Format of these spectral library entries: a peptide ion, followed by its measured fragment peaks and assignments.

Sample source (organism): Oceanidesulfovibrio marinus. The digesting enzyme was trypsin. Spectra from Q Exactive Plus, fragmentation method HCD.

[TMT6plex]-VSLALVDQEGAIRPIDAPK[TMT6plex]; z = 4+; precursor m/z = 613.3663
<357.067, 999> <356.070, 689>
<633.889, 496>[y10++] <713.475, 437>[b5]
<600.391, 413>[b4] <355.069, 381>
<376.275, 245>[y1] <698.411, 222>[y11++]
<239.095, 196> <542.349, 191>
<120.081, 186> <359.064, 179>
<473.328, 157>[y2] <819.953, 145>[y13++]
<301.058, 144> <577.840, 144>
<230.170, 141>[whole tag] <544.365, 137>[y3]
<300.062, 133> <244.092, 130>
<719.435, 122> <299.061, 118>
<637.387, 111> <241.091, 111>
<248.180, 102> <762.440, 95>[y12++]
<490.318, 94> <753.928, 90>[y12-NH3++]
<136.076, 88> <812.543, 87>[b6]
<418.033, 81> <529.354, 80>[b3]
<110.072, 77> <237.168, 75>[y2++]
<433.296, 74> <417.034, 71>
<791.353, 71> <851.499, 69>
<221.084, 68> <904.440, 66>
<927.571, 65>[b7] <569.861, 65>[y8++]
<276.100, 63> <375.077, 60>
<287.006, 60> <245.181, 60>
<167.055, 60> <683.916, 60>
<101.071, 56>[Q immonium] <932.442, 56>
<850.499, 56> <215.102, 53>
<175.119, 53> <223.080, 53>
<723.413, 52> <421.992, 52>
<133.061, 49> <104.053, 48>
<159.091, 48> <605.383, 47>[y9++]
<222.084, 46> <286.009, 46>
<492.052, 45> <775.975, 45>
Estimated probability: 0.99

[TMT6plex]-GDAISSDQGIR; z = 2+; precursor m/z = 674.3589
<473.283, 999>[y4] <875.430, 728>[b7]
<175.119, 508>[y1] <402.218, 361>[b2]
<230.170, 298>[whole tag] <642.838, 256>
<586.340, 234>[b4] <946.495, 180>[y9]
<665.355, 177>[precursor-H2O++] <1190.588, 176>
<634.788, 155> <1193.590, 149>
<1192.594, 132> <1060.509, 127>[b9]
<221.817, 121> <158.092, 118>[y1-NH3]
<642.356, 102> <456.254, 98>[y4-NH3]
<634.293, 88> <641.856, 84>
<455.273, 80>[y4-H2O] <248.181, 79>
<762.373, 76>[y7] <530.760, 75>
<168.584, 68> <1189.585, 68>
<1173.594, 67>[b10] <1118.547, 62>
<112.087, 56>[R-NH3 immonium] <376.276, 56>
<633.785, 54> <328.198, 52>[y3-NH3]
<287.192, 51>[b1] <632.314, 49>
<1003.492, 47>[b8] <116.071, 38>
<665.295, 38> <168.593, 38>
<168.710, 38> <558.346, 37>[a4]
<538.263, 36> <760.401, 35>[b6]
<803.453, 35> <115.087, 34>
<643.327, 33> <271.176, 32>[y2-NH3]
<610.380, 32> <168.717, 31>
<810.385, 31> <653.348, 30>
<305.202, 30> <874.426, 30>
<664.805, 29> <659.348, 29>
<643.867, 29> <345.224, 29>[y3]
<588.314, 29>[y5] <110.071, 28>
<143.118, 26> <330.234, 26>
<656.352, 25> <620.832, 24>
<1145.606, 24>[a10] <157.108, 23>[y1-H2O]
Estimated probability: 0.99